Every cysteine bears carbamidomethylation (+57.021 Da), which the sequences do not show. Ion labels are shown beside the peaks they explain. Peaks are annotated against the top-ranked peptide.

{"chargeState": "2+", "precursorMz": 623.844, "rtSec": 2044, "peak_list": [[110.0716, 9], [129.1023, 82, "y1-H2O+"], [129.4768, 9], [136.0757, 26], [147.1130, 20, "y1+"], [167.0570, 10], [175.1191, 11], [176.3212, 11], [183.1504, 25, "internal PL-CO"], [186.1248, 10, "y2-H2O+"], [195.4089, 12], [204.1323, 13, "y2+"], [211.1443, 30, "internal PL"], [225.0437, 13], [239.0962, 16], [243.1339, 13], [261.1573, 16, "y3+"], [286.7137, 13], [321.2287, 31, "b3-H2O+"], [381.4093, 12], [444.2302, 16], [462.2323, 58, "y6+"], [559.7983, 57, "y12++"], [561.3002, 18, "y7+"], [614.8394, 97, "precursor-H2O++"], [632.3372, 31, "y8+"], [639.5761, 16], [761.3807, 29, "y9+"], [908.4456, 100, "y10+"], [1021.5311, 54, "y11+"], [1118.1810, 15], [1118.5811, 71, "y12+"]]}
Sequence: KPLFEAVGGSGGK [near certain]
Modifications: none
Formula: C56H91N15O17
Calculated monoisotopic mass: 1245.6717 Da
Backbone bonds with an ion: 10 of 12

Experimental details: The analysed material came from Homo sapiens. The method of fragmentation was HCD.